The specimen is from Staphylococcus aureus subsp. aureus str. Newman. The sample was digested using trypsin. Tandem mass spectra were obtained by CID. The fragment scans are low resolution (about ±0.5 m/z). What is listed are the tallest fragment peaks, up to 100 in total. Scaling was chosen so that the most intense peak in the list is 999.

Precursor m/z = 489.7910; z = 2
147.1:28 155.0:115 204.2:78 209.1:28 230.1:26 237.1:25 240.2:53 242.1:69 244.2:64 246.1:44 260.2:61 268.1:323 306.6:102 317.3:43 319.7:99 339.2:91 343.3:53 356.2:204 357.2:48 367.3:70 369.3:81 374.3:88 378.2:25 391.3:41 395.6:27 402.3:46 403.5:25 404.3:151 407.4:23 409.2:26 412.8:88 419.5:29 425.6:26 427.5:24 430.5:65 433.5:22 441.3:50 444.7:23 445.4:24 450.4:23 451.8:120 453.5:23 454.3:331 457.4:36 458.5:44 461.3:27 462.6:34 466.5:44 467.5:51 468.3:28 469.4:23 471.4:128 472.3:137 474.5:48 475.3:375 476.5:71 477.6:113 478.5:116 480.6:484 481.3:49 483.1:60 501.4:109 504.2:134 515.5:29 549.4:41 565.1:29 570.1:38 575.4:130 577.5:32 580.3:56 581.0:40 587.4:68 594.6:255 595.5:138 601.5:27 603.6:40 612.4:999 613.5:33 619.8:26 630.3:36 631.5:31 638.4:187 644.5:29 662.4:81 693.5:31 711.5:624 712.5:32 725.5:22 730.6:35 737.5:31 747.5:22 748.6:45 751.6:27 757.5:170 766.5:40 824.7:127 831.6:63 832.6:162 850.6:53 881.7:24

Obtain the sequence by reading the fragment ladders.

The uncharged mass of the precursor at m/z 489.7910 (2+) is 977.567 Da.

In the y series, reading runs from the C-terminus and begins at water plus a proton (19.018):
y1 147.1: +128.1 = K/Q
y2 204.2: +57.1 = G
y3 317.3: +113.1 = L/I
y4 404.3: +87.0 = S
y5 475.3: +71.0 = A
y6 612.4: +137.1 = H
y7 711.5: +99.1 = V
y8 824.7: +113.2 = L/I
y9 881.7: +57.0 = G
Step from the final y ion to the whole peptide (MH+): 96.9 = a mass that would fit P

b-ion series, N-terminus onward, starting at 1.007 (a proton):
b2 155.0: +154.0 = tentatively G + P, order unknown
b3 268.1: +113.1 = L/I
b4 367.3: +99.2 = V
b5 504.2: +136.9 = H
b6 575.4: +71.2 = A
b7 662.4: +87.0 = S
b9 832.6: +170.2 = tentatively A + V, or G + L/I, order unknown
Final b -> MH+ less water: 128.0 = K/Q

Sequence with mass gaps: [96.9]GLVHASLG(K/Q). Leu and Ile weigh the same, so both are written L.

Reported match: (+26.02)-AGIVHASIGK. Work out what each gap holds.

(+26.02)-A accounts for the 96.9 gap (calc. 97.053).
Total: 977.566 Da calculated, 977.567 Da from the precursor.

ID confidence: 85%
Identified fragments: {"y6": 612.4, "y7": 711.5, "parent-H2O²⁺": 480.6, "y5": 475.3, "b3": 268.1, "y7²⁺": 356.2, "b8-H2O": 757.5, "b9": 832.6, "y4": 404.3, "b5": 504.2, "b6": 575.4, "y8": 824.7, "b2": 155.0, "y8²⁺": 412.8, "b7": 662.4, "y2": 204.2, "y5 isotope": 476.5, "b4": 367.3, "a3": 240.2, "y3": 317.3, "y5-H2O": 457.4, "y6 isotope": 613.5, "y7 isotope": 712.5, "b7-H2O": 644.5, "y1": 147.1, "y9": 881.7}